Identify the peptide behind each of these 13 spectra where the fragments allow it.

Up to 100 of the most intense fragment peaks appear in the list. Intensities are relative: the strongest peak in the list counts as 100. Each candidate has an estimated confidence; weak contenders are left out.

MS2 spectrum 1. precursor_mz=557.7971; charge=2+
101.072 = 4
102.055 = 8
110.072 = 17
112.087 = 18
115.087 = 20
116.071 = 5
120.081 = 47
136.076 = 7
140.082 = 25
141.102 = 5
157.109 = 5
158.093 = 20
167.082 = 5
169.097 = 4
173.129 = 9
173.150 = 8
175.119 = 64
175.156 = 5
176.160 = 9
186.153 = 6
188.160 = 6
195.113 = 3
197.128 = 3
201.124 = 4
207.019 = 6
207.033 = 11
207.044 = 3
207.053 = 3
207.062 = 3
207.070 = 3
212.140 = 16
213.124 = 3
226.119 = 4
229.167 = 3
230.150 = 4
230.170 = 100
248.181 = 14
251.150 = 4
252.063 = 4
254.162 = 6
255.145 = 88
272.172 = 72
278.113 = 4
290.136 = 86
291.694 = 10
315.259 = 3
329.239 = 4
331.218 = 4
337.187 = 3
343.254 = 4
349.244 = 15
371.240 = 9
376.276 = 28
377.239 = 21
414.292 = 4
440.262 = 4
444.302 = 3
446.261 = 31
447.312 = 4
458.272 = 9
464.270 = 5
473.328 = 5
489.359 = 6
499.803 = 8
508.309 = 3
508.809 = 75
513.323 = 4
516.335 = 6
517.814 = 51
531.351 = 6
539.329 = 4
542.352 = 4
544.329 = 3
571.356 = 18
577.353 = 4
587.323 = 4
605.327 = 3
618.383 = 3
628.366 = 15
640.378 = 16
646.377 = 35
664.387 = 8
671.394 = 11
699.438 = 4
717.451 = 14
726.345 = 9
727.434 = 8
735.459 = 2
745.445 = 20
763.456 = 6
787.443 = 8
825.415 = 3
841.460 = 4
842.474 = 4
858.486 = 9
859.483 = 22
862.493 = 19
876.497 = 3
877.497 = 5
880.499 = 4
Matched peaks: 230.170 [cleaved tag] | 255.145 [y2-NH3] | 508.809 [precursor-H3PO4++] | 272.172 [y2] | 175.119 [y1] | 120.081 [immonium F] | 646.377 [b4-H3PO4] | 446.261 [b2-H3PO4] | 377.239 [b1] | 158.093 [y1-NH3] | 745.445 [b5-H3PO4] | 112.087 [immonium R-NH3] | 571.356 [y5] | 640.378 [y6-H3PO4] | 349.244 [a1] | 458.272 [y4] | 371.240 [y3] | 726.345 [b4-H2O] | 173.129 [int LS-CO] | 254.162 [y2-H2O] | 157.109 [y1-H2O] | 201.124 [int LS] | 440.262 [y4-H2O] | 197.128 [int VP] | 825.415 [b5-H2O]
Matches:
  [TMT6plex]-FS[Phospho]LSVPR 0.85
  [TMT6plex]-FSLS[Phospho]VPR 0.10
Too few site-determining ions to place the modification firmly.
Elemental formula: C45[13C]4H81N11[15N]O15P; Error: +0.9 ppm; Matched intensity: 52%; Bond coverage: 6 of 6; Protein's organism: Homo sapiens; Order not fixed by the main ion series: none

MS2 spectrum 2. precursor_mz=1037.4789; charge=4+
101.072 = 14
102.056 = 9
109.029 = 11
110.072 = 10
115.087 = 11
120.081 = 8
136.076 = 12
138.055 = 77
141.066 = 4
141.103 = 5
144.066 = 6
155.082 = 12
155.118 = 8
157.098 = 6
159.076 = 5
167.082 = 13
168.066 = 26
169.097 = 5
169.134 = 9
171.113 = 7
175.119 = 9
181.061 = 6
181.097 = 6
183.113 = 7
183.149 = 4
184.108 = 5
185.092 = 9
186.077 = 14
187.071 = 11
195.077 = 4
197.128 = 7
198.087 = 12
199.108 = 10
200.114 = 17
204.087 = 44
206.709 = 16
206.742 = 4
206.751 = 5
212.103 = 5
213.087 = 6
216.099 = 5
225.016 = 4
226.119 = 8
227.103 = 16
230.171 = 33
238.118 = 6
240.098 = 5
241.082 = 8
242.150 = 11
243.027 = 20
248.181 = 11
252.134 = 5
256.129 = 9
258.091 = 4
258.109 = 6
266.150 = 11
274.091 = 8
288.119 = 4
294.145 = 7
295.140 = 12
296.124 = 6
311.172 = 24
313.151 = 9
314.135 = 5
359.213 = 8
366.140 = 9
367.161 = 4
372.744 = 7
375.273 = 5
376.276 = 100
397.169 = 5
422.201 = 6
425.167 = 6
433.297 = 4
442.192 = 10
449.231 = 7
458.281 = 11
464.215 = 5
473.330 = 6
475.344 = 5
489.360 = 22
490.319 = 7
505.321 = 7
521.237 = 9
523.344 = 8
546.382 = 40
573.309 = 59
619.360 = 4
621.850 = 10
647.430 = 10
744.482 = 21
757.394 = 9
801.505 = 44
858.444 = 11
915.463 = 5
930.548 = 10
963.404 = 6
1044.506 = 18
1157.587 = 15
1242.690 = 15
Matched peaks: -
Matches: no confident match

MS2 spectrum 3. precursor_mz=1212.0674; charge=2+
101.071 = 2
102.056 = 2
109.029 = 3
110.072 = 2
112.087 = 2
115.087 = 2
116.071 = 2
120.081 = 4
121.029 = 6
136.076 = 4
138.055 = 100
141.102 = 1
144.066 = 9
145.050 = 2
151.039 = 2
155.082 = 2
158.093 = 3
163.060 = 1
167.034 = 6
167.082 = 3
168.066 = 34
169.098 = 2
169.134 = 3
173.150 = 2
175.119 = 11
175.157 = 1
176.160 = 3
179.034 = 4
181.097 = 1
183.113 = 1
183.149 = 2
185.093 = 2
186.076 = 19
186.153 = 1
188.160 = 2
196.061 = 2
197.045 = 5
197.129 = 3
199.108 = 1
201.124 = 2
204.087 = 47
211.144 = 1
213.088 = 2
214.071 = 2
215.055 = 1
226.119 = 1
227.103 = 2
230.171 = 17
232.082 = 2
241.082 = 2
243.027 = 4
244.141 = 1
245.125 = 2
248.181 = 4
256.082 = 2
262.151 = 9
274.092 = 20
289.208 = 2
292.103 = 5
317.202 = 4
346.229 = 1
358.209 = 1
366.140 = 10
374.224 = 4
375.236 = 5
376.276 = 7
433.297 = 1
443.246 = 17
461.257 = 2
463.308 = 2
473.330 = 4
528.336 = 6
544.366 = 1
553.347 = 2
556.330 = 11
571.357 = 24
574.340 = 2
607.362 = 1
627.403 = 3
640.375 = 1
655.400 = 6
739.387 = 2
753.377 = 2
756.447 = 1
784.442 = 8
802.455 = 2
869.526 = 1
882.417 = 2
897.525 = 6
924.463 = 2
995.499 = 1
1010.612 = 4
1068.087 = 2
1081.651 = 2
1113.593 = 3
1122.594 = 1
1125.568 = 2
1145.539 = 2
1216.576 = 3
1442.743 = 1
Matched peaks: -
Matches: no peptide assigned

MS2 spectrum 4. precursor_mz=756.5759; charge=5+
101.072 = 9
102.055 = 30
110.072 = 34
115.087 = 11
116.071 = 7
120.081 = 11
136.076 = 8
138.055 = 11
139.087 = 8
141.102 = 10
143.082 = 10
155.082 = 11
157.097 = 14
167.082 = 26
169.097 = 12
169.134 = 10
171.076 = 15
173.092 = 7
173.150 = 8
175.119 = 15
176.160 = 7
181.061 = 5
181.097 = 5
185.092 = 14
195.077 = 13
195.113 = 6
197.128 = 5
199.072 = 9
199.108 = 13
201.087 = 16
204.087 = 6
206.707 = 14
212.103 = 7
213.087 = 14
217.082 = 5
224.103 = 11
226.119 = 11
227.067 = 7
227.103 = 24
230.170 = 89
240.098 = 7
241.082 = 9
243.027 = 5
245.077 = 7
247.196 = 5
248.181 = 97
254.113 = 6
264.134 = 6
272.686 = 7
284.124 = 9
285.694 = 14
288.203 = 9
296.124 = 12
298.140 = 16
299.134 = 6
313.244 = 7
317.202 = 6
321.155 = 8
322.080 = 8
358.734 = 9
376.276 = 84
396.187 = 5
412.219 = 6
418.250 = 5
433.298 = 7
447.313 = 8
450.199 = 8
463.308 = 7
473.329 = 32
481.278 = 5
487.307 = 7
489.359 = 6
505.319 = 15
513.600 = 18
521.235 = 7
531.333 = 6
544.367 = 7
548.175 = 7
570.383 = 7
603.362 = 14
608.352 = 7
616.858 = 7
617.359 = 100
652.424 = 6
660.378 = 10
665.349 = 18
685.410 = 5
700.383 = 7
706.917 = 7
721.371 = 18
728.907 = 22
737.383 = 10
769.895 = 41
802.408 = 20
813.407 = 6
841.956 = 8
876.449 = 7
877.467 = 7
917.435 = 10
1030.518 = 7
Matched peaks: -
Matches: no confident match

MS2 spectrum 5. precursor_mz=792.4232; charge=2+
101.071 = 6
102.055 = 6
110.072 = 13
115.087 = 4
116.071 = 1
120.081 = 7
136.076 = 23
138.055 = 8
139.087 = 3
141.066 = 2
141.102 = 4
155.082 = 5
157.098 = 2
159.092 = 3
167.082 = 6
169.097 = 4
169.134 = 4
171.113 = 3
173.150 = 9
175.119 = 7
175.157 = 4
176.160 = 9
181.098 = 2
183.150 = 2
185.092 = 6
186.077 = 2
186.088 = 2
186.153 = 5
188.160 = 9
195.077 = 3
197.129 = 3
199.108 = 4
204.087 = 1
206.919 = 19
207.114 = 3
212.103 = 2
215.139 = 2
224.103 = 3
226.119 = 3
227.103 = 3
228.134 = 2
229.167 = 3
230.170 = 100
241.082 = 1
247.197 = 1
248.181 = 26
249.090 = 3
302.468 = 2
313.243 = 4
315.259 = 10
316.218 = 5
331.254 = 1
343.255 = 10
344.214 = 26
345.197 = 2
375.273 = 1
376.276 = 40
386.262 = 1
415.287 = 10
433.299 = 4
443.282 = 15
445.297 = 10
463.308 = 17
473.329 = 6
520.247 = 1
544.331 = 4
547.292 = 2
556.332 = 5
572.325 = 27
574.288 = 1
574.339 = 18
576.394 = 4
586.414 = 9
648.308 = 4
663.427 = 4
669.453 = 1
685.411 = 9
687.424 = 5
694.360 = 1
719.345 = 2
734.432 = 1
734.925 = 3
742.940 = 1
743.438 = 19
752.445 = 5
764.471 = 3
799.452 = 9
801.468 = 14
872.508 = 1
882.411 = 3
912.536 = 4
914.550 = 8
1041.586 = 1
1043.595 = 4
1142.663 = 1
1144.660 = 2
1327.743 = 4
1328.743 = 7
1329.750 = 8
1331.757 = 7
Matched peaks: 230.170 [cleaved tag] | 376.276 [y1] | 572.325 [b3] | 344.214 [b1] | 743.438 [precursor-H3PO4++] | 574.339 [y3-H3PO4] | 443.282 [b2] | 801.468 [y5-H3PO4] | 415.287 [a2] | 445.297 [y2-H3PO4] | 799.452 [b5] | 685.411 [b4] | 914.550 [y6-H3PO4] | 102.055 [immonium E] | 316.218 [a1] | 687.424 [y4-H3PO4] | 1043.595 [y7-H3PO4] | 544.331 [a3] | 912.536 [b6] | 882.411 [y5-NH3] | 1142.663 [y8-H3PO4] | 1041.586 [b7]
Matches:
  [TMT6plex]-NVEINLES[Phospho]K[TMT6plex] 0.90
Elemental formula: C60[13C]8H117N14[15N]2O24P; Error: -3.5 ppm; Matched intensity: 47%; Bond coverage: 8 of 8; Order not fixed by the main ion series: none

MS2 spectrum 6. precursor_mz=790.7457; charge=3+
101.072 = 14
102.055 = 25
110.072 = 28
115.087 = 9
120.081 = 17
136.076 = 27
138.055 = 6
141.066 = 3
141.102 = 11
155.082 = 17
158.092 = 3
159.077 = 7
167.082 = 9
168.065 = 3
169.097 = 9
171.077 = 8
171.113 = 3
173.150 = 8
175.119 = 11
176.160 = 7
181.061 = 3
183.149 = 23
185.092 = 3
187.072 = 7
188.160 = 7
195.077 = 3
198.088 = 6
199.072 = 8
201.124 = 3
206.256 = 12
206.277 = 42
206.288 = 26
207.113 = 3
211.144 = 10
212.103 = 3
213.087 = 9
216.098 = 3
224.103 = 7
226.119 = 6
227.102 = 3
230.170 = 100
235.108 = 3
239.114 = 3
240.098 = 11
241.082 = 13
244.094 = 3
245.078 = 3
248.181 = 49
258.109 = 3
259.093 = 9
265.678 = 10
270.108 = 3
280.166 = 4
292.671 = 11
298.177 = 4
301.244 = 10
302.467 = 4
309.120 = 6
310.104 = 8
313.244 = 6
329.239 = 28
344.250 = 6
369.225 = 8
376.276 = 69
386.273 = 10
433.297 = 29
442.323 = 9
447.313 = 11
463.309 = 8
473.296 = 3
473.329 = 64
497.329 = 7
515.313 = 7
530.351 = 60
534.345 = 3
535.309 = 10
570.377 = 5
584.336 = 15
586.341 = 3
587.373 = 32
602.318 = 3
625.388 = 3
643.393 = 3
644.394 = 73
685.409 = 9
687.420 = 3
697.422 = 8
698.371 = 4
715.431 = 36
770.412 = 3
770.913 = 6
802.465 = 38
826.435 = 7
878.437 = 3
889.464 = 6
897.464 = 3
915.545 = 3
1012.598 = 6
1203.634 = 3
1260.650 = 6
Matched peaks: 230.170 [cleaved tag] | 644.394 [y5] | 376.276 [y1] | 530.351 [y3] | 802.465 [y7] | 715.431 [y6] | 587.373 [y4] | 433.297 [y2] | 102.055 [immonium E] | 120.081 [immonium F] | 584.336 [b3-H3PO4] | 292.671 [b3-H3PO4++] | 386.273 [b1] | 535.309 [y10++] | 265.678 [y3++] | 697.422 [b4-H3PO4] | 515.313 [b2] | 198.088 [int SAG-H2O] | 1260.650 [b10-H3PO4] | 1012.598 [y9] | 280.166 [int PLS-H2O] | 298.177 [int PLS] | 915.545 [y8] | 216.098 [int SAG] | 1203.634 [b9-H3PO4] | 602.318 [b9-H3PO4++] | 212.103 [int GGP] | 878.437 [b5-H2O]
Matches:
  [TMT6plex]-RES[Phospho]LTSFGNGPLSAGGPGK[TMT6plex] 0.90
Elemental formula: C94[13C]8H167N26[15N]2O34P; Error: +0.3 ppm; Matched intensity: 46%; Bond coverage: 12 of 18; Protein's organism: Homo sapiens; Order not fixed by the main ion series: S3-N9

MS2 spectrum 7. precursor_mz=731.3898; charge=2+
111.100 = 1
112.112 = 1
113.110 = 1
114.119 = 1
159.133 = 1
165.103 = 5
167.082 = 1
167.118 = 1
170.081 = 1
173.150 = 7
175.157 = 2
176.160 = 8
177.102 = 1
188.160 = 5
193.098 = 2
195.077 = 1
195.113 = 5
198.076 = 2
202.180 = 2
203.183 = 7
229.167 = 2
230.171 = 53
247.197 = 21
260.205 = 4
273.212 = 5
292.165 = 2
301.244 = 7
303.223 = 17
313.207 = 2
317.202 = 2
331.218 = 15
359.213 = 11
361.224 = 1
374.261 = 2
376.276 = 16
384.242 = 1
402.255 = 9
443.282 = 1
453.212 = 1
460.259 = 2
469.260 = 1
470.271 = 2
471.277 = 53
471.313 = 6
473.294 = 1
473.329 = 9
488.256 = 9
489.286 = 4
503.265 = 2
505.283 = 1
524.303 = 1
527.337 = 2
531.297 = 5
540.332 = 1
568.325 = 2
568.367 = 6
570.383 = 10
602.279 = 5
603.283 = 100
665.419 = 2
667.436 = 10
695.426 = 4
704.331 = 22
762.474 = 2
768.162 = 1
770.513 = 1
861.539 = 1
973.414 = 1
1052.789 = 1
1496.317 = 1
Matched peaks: -
Matches: unknown

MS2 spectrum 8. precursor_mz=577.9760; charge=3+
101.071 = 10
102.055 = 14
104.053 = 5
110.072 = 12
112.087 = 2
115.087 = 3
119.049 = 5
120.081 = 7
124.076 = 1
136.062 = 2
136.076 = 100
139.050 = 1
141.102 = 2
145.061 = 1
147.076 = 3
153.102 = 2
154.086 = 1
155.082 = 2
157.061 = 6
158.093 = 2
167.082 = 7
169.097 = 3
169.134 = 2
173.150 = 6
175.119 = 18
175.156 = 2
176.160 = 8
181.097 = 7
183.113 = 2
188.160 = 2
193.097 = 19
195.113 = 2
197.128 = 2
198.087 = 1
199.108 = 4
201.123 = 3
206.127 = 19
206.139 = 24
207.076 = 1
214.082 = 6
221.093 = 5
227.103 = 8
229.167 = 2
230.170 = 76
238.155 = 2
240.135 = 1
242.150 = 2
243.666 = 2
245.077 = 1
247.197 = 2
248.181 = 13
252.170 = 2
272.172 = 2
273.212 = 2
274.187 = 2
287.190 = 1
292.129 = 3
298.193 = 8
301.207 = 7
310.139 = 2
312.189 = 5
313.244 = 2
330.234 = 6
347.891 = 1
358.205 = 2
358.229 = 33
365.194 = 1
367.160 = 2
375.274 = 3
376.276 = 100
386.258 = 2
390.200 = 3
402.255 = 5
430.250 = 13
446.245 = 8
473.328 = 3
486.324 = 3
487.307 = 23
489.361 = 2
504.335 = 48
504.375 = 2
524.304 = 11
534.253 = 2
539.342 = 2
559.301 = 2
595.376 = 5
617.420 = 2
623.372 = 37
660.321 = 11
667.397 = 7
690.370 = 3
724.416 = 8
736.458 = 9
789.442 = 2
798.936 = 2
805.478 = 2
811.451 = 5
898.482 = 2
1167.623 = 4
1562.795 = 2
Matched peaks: 136.076 [immonium Y] | 376.276 [y1] | 230.170 [cleaved tag] | 504.335 [y2] | 623.372 [b4-H3PO4] | 358.229 [b1] | 487.307 [y2-NH3] | 193.097 [int GY-CO] | 524.304 [b3-H3PO4] | 101.071 [immonium Q] | 736.458 [b5-H3PO4] | 724.416 [y4] | 667.397 [y3] | 330.234 [a1] | 811.451 [y5] | 221.093 [int GY] | 292.129 [int YQ] | 486.324 [y2-H2O] | 201.123 [int LS] | 898.482 [y6] | 183.113 [int LS-H2O] | 145.061 [int SG]
Matches:
  [TMT6plex]-QPS[Phospho]VLSSGYQK[TMT6plex] 0.99
Elemental formula: C68[13C]8H125N16[15N]2O25P; Error: +3.0 ppm; Matched intensity: 60%; Bond coverage: 7 of 10; Protein's organism: Homo sapiens; Order not fixed by the main ion series: P2-L5

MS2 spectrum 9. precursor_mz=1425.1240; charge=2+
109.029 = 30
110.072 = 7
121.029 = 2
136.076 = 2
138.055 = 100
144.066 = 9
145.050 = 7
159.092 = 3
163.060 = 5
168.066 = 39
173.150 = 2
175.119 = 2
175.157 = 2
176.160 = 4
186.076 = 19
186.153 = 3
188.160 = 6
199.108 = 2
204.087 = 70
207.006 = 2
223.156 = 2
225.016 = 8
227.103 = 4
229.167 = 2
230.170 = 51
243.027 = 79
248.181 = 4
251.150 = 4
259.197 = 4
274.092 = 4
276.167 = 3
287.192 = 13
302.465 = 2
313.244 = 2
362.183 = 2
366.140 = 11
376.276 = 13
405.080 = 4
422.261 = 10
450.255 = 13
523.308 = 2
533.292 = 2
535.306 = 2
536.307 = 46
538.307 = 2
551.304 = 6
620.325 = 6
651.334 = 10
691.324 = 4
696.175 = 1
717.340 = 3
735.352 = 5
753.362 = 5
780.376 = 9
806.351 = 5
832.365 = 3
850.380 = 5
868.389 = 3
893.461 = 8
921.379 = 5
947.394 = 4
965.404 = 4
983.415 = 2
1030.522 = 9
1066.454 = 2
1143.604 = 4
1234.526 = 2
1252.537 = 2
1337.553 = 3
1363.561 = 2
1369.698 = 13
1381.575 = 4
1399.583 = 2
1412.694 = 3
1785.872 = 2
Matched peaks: -
Matches: not identified

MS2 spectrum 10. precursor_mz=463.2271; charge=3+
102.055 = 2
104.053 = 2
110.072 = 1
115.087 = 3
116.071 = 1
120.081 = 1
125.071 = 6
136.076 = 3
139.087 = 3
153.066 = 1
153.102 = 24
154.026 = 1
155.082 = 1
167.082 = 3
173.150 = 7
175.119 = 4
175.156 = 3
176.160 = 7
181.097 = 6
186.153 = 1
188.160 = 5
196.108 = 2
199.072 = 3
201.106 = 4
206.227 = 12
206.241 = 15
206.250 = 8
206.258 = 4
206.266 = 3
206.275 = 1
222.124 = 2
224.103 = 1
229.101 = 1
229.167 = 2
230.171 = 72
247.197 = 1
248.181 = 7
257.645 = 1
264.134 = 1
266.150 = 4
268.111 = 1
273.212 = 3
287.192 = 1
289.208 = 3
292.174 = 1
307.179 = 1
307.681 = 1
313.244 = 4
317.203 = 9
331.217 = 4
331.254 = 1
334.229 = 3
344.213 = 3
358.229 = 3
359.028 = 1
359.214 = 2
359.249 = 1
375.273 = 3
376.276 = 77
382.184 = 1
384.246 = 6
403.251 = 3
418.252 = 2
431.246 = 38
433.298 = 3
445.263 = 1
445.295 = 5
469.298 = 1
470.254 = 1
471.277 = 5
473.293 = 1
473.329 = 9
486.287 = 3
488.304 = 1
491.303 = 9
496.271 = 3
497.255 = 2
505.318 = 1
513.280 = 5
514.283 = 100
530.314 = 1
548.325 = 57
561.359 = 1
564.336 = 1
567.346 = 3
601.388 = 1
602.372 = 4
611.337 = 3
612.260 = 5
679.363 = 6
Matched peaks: 514.283 [b3-H3PO4] | 376.276 [y1] | 230.171 [cleaved tag] | 548.325 [y3] | 431.246 [b2] | 317.203 [b1] | 491.303 [y2] | 679.363 [y4] | 612.260 [b3] | 201.106 [int PM-CO] | 266.150 [y3-NH3++] | 611.337 [b4-H3PO4] | 289.208 [a1] | 403.251 [a2] | 104.053 [immonium M] | 359.249 [y1-NH3] | 229.101 [int PM] | 473.293 [y2-H2O] | 530.314 [y3-H2O]
Matches:
  [TMT6plex]-SNT[Phospho]PMGDK[TMT6plex] 0.99
Elemental formula: C49[13C]8H97N12[15N]2O21PS; Error: -1.8 ppm; Matched intensity: 62%; Bond coverage: 7 of 7; Protein's organism: Homo sapiens; Order not fixed by the main ion series: none

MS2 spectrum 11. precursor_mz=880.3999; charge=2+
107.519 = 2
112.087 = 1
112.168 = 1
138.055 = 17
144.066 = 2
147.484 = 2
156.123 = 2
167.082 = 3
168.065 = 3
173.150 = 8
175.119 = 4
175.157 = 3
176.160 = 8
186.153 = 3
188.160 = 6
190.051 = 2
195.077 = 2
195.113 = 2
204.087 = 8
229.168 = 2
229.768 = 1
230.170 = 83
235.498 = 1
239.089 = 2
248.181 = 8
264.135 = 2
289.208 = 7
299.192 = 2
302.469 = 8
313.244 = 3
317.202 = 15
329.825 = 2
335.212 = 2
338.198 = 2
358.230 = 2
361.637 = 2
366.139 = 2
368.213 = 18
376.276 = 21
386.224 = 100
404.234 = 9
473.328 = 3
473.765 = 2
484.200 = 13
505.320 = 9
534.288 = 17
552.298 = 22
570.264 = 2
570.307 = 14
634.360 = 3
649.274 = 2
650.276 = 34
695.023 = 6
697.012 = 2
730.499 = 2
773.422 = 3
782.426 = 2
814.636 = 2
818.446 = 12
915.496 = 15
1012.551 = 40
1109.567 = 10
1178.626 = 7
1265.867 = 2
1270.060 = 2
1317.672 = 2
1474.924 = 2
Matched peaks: 386.224 [b2-H3PO4] | 230.170 [cleaved tag] | 1012.551 [y7] | 650.276 [b4-H3PO4] | 376.276 [y1] | 915.496 [y6] | 317.202 [b1] | 484.200 [b2] | 818.446 [y5] | 505.320 [y2] | 1178.626 [y9-H3PO4] | 289.208 [a1] | 634.360 [y3] | 195.113 [int PP]
Matches:
  [TMT6plex]-SS[Phospho]PS[Phospho]PPPSEEK[TMT6plex] 0.98
Elemental formula: C64[13C]8H118N14[15N]2O30P2; Error: -1.8 ppm; Matched intensity: 60%; Bond coverage: 8 of 10; Protein's organism: Homo sapiens; Order not fixed by the main ion series: P3-S4, P7-S8

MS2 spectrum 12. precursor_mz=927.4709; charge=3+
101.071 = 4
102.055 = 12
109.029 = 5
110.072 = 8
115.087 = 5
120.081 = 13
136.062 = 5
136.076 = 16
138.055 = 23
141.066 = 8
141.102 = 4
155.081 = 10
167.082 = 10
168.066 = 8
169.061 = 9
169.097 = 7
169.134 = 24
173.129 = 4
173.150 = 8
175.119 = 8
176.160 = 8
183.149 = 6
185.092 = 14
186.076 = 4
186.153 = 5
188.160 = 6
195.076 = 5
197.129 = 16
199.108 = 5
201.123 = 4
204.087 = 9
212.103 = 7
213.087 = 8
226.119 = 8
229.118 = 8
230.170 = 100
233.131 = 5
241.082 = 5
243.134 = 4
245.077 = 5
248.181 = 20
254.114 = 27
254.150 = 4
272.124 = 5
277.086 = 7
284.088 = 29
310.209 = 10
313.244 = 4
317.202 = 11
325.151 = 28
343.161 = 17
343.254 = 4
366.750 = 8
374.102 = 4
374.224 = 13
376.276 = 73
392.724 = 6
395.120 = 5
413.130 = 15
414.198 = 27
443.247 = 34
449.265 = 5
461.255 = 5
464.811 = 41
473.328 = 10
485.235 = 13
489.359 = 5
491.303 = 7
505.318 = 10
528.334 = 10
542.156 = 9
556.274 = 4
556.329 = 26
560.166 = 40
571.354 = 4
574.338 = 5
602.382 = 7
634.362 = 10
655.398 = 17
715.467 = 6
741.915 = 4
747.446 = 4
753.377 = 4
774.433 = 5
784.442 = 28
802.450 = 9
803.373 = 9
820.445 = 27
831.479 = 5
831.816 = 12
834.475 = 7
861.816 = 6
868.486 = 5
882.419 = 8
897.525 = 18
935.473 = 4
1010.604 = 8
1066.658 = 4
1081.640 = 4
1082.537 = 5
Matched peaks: -
Matches: no reliable match

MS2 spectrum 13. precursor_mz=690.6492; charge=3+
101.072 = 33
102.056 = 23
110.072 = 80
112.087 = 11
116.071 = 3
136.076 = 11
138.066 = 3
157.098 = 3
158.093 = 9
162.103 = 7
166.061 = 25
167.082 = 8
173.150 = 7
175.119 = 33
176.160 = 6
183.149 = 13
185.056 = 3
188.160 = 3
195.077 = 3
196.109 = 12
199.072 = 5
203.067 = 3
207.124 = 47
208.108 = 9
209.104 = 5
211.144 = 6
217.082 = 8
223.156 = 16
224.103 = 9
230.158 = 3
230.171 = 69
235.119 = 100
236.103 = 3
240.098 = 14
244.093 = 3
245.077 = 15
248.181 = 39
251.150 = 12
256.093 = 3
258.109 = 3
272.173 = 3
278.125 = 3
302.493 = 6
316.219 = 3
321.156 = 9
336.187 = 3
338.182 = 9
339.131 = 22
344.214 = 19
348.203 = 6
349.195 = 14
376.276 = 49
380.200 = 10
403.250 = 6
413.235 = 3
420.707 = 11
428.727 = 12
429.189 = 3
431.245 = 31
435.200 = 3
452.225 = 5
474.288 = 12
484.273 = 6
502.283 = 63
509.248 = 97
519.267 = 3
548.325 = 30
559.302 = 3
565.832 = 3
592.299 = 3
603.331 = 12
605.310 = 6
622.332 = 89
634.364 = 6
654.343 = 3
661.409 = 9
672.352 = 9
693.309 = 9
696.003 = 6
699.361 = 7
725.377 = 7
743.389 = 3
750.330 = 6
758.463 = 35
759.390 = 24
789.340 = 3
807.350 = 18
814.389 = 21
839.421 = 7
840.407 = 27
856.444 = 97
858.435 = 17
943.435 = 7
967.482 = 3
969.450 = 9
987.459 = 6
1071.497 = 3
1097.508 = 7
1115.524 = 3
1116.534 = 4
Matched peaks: 235.119 [int PH] | 509.248 [y4] | 856.444 [y7] | 622.332 [y5] | 110.072 [immonium H] | 230.171 [cleaved tag] | 502.283 [b3] | 207.124 [int PH-CO] | 175.119 [y1] | 101.072 [immonium Q] | 431.245 [b2] | 759.390 [y6] | 102.056 [immonium E] | 344.214 [b1] | 223.156 [int HI-CO] | 245.077 [int DE] | 240.098 [int EQ-H2O] | 428.727 [y7++] | 603.331 [b4] | 474.288 [a3] | 251.150 [int HI] | 136.076 [immonium Y] | 112.087 [immonium R-NH3] | 380.200 [y6++] | 321.156 [y2-NH3] | 338.182 [y2] | 672.352 [b5-H3PO4] | 158.093 [y1-NH3] | 217.082 [int DE-CO] | 839.421 [y7-NH3] | 348.203 [int PHI] | 605.310 [y5-NH3] | 403.250 [a2] | 987.459 [b8-H3PO4] | 484.273 [b3-H2O] | 452.225 [y3] | 1116.534 [b9-H3PO4 isotope] | 258.109 [int EQ] | 316.219 [a1] | 743.389 [b6-H3PO4] | 967.482 [y8-NH3] | 435.200 [y3-NH3] | 519.267 [int PHIGN] | 1115.524 [b9-H3PO4] | 413.235 [b2-H2O]
Matches:
  [TMT6plex]-NSATS[Phospho]ADEQPHIGNYR as its M+1 isotope 0.98
Elemental formula: C80[13C]4H131N25[15N]O33P; Matched intensity: 66%; Bond coverage: 11 of 15; Protein's organism: Homo sapiens; Order not fixed by the main ion series: S5-Q9

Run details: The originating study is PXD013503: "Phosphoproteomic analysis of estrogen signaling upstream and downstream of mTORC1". This one is from Homo sapiens. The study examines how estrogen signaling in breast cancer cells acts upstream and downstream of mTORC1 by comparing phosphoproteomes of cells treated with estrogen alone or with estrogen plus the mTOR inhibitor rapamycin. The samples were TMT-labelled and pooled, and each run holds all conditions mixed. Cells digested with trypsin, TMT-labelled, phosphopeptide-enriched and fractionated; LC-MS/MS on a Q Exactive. Instrument | Q Exactive.